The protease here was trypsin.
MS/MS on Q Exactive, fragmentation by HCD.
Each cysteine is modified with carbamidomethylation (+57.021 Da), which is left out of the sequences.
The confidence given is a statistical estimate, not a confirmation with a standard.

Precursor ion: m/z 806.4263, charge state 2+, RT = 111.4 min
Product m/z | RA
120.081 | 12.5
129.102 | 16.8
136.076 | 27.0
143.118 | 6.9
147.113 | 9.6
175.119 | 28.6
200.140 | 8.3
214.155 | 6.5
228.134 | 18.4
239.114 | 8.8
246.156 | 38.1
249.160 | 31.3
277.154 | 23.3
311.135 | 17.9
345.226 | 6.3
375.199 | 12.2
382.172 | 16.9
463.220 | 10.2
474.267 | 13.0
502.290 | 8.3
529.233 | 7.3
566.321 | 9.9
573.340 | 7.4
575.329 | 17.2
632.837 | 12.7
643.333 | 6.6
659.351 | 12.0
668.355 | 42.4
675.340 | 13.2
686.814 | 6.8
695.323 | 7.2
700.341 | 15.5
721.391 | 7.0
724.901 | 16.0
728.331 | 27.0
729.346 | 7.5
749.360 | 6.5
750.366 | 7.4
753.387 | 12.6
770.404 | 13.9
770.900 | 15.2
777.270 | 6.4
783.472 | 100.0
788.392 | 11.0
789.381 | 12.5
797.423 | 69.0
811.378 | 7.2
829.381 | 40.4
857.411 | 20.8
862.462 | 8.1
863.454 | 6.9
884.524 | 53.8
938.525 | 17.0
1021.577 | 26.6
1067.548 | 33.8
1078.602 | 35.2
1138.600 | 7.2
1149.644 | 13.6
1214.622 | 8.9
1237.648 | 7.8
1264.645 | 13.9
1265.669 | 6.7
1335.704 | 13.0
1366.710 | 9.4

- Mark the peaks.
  {"175.119": "y1 +R", "246.156": "y2 +A", "375.199": "y3 +E", "474.267": "y4 +V", "573.340": "y5 +V", "783.472": "y7 +PI", "884.524": "y8 +T", "1021.577": "y9 +H", "1078.602": "y10 +G", "1149.644": "y11 +A", "575.329": "y11(2+)", "1264.645": "y12 +D", "632.837": "y12(2+)", "1335.704": "y13 +A", "668.355": "y13(2+)", "724.901": "y14(2+) +L", "277.154": "b2 +YL", "463.220": "b4 +AD", "728.331": "b7 +AGH", "829.381": "b8 +T", "1138.600": "b11 +PIV", "1237.648": "b12 +V", "1366.710": "b13 +E", "502.290": "y9-H2O(2+)", "566.321": "y11-H2O(2+)", "659.351": "y13-H2O(2+)", "811.378": "b8-H2O", "249.160": "a2", "700.341": "a7", "797.423": "prec-H2O(2+)", "239.114": "int. HT", "136.076": "imm Y"}

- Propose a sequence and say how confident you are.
  YLADAGHTPIVVEAR - confident, 99%

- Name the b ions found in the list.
  b2, b4, b7, b8, b11, b12 and b13.